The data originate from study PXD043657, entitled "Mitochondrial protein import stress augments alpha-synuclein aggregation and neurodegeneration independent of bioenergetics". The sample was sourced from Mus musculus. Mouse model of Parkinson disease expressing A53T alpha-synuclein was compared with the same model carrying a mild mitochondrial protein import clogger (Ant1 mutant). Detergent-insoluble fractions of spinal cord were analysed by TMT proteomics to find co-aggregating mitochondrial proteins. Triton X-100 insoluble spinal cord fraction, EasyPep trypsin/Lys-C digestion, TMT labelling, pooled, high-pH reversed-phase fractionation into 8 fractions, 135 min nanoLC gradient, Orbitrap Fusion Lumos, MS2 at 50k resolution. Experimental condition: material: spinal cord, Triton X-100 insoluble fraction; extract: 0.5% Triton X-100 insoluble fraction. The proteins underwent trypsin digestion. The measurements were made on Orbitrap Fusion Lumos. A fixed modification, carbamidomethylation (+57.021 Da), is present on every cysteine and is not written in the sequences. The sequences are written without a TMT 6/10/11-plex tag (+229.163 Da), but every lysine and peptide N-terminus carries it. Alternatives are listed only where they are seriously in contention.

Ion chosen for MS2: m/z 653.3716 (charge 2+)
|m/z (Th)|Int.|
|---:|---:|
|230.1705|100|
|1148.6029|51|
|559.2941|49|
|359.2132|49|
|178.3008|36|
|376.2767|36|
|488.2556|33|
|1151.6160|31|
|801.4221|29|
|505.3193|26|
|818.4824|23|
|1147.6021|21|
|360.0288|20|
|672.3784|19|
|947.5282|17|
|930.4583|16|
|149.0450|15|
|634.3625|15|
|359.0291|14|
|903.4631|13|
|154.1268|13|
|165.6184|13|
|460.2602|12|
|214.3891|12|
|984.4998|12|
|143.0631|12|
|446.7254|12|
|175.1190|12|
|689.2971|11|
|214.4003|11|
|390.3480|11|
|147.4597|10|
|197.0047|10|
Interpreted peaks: cleaved tag 230.1705 | b1+ 359.2132 | y1+ 376.2767 | a2+ 460.2602 | b2+ 488.2556 | y2+ 505.3193 | b3+ 559.2941 | y3+ 634.3625 | b4+ 672.3784 | b5+ 801.4221 | y5+ 818.4824 | b6+ 930.4583 | y6+ 947.5282
Rank 1: EEALEEK 99%
Formula: C51[13C]8H98N10[15N]2O20 | Monoisotopic mass: 1304.7229 Da | Precursor error: +4.4 ppm | Matched intensity: 55% | Cleavages seen: 6 of 6 | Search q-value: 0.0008 | From protein: Diacylglycerol kinase iota (Dgki, D3YWQ0) | Residues: 110-116 | Measured neutral mass: 1304.729 Da